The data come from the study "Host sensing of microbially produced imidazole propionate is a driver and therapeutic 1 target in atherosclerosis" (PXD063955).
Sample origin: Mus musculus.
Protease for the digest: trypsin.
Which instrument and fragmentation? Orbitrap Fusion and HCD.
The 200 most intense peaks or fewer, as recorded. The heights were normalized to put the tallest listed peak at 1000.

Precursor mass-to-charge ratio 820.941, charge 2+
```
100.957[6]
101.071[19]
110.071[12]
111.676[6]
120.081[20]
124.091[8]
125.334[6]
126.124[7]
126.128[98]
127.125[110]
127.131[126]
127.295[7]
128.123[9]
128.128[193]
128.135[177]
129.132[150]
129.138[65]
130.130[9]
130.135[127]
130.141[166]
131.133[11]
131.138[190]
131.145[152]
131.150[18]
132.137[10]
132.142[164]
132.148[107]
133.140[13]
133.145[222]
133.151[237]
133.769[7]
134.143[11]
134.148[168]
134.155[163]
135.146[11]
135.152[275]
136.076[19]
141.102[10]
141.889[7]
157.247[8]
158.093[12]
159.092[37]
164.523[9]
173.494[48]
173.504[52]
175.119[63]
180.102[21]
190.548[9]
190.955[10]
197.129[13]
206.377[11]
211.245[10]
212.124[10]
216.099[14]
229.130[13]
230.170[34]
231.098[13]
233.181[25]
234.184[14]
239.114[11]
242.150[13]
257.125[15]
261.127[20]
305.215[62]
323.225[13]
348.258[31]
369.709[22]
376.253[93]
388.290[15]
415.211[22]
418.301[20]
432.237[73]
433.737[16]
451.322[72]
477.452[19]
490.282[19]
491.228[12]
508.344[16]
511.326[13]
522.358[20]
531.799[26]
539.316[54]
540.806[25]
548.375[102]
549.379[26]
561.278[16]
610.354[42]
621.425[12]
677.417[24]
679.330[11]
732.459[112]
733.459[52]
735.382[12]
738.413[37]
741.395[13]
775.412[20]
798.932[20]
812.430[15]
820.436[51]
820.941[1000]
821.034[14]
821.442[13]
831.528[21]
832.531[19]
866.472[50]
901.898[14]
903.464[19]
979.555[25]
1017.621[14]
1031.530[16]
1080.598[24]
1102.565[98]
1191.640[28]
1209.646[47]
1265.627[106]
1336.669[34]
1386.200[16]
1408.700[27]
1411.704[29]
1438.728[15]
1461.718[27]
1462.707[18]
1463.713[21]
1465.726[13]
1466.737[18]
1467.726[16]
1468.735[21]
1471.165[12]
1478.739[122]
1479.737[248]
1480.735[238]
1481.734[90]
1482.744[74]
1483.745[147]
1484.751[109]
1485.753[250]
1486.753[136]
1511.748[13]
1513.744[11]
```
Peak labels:
- y1, 175.119
- y3, 432.237
- y4, 561.278
- y6, 775.412
- y7, 903.464
- y8, 1031.530
- y9, 1102.565
- y10, 1265.627
- b1, 376.253
- b2, 539.316
- b3, 610.354
- b4, 738.413
- b5, 866.472
- b6, 979.555
- b7, 1080.598
- b8, 1209.646
- y1-NH3, 158.093
- y2-NH3, 229.130
- y3-NH3, 415.211
- b8-H2O, 1191.640
- a1, 348.258
- a2, 511.326
- parent-NH3²⁺, 812.430
- parent²⁺, 820.941
- internal YAQQ, 491.228
- imm(Q), 101.071
- imm(Y), 136.076
- imm(W), 159.092
- intact tag, 305.215
- reporter, 126.124
- reporter, 126.128
- reporter, 127.125
- reporter, 127.131
- reporter, 128.123
- reporter, 128.128
- reporter, 128.135
- reporter, 129.132
- reporter, 129.138
- reporter, 130.130
- reporter, 130.135
- reporter, 130.141
- reporter, 131.133
- reporter, 131.138
- reporter, 131.145
- reporter, 131.150
- reporter, 132.137
- reporter, 132.142
- reporter, 132.148
- reporter, 133.140
- reporter, 133.145
- reporter, 133.151
- reporter, 134.143
- reporter, 134.148
- reporter, 134.155
- reporter, 135.146
- reporter, 135.152
- parent²⁺+i, 821.442
Possible peptides:
- (+304.21)-AYAQQLTEWAR 0.99
Share of listed intensity explained: 63%; Cleavages seen: 9 of 10; Taxon: Mus musculus; Observed mass: 1639.867 Da